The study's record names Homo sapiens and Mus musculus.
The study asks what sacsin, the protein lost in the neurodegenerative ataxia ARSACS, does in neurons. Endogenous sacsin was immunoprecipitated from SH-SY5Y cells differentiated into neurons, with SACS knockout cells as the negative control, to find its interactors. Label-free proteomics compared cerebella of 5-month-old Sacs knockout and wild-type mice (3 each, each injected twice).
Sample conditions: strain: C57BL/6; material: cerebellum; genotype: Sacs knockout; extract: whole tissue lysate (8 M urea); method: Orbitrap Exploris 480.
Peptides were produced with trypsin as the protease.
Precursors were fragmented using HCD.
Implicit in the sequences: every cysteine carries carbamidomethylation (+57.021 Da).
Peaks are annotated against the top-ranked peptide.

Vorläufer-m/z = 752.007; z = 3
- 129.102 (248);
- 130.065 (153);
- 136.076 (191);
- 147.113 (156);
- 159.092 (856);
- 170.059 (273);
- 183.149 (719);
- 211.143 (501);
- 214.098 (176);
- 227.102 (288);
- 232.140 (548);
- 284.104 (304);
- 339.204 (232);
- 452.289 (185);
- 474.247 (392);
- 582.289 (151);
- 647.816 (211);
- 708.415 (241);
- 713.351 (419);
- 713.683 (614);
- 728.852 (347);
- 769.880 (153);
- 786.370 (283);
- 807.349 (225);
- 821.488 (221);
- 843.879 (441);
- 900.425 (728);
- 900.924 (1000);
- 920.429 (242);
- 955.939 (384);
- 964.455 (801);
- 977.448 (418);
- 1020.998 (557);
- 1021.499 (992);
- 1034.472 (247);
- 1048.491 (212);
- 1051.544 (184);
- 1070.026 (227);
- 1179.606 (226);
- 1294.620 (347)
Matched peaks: 159.092 is W immonium, 977.448 is y16 2+, 1294.620 is y10, 284.104 is b2-NH3, 129.102 is y1-H2O, 1034.472 is y17 2+, 1179.606 is y9, 821.488 is y6, 647.816 is y10 2+, 136.076 is Y immonium, 1051.544 is y8, 147.113 is y1, 769.880 is y12 2+
Call: WNGNEDMIDQDDLYERLK, almost certain
Modified residues: none; Elemental formula: C96H144N26O35S; Calculated monoisotopic mass: 2253.0008 Da; Intensity explained: 25%; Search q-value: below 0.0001; Source protein: Prenylcysteine oxidase 1 (Pcyox1, Q9CQF9); Location: 485-502; Taxon: Mus musculus; Measured neutral mass: 2252.999 Da